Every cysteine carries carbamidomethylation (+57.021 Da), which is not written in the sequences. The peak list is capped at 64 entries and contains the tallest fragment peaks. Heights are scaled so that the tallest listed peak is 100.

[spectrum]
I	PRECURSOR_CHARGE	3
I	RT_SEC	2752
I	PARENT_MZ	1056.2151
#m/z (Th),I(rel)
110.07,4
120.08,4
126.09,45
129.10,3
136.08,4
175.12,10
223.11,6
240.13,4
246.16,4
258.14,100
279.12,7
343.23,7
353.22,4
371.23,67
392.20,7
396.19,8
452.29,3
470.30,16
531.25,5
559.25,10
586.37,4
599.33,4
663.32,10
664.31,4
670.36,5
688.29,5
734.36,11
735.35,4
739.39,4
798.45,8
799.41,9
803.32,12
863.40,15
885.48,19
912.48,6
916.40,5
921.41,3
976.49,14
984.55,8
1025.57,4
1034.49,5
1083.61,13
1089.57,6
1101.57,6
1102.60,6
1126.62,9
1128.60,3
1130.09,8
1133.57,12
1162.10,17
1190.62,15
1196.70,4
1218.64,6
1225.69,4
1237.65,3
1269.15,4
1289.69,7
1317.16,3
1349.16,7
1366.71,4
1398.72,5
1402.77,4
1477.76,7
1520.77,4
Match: SK[Acetyl]IVCTLGPAVDSHEQLVTLIEAGM[Oxidation]NVAR, probability 99%
Molecular formula: C135H228N38O45S2; Monoisotopic mass: 3165.6162 Da; Precursor mass error: +2.3 ppm; Matched intensity: 71%; Bonds covered: 17 of 28; Protein's organism: Streptomyces coelicolor; Measured neutral mass: 3165.623 Da; Residues the ladder does not order: S1-K2, P9-Q16, G24-V27
Assignments:
| m/z | ion |
|---|---|
| 110.07 | H immonium |
| 126.09 | K(ac)-NH3 immonium |
| 175.12 | y1 |
| 240.13 | b2-H2O |
| 246.16 | y2 |
| 258.14 | b2 |
| 343.23 | a3 |
| 353.22 | b3-H2O |
| 371.23 | b3 |
| 452.29 | b4-H2O |
| 470.30 | b4 |
| 599.33 | y6-CH4SO |
| 663.32 | y6 |
| 670.36 | y7-CH4SO |
| 734.36 | y7 |
| 799.41 | y8-CH4SO |
| 863.40 | y8 |
| 912.48 | y9-CH4SO |
| 976.49 | y9 |
| 1025.57 | y10-CH4SO |
| 1089.57 | y10 |
| 1101.57 | y21-CH4SO++ |
| 1126.62 | y11-CH4SO |
| 1130.09 | y22-CH4SO++ |
| 1133.57 | y21++ |
| 1162.10 | y22++ |
| 1190.62 | y11 |
| 1218.64 | y23++ |
| 1225.69 | y12-CH4SO |
| 1269.15 | y24++ |
| 1289.69 | y12 |
| 1317.16 | y25-CH4SO++ |
| 1349.16 | y25++ |
| 1402.77 | y13 |

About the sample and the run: Taxon: Streptomyces coelicolor. Sample details: strain: M145; material: mycelium cells; medium: TSB with 50 mM glucose; time: log phase, 2 days. The digestion used trypsin. MS instrument: Q Exactive HF-X | fragmentation: HCD.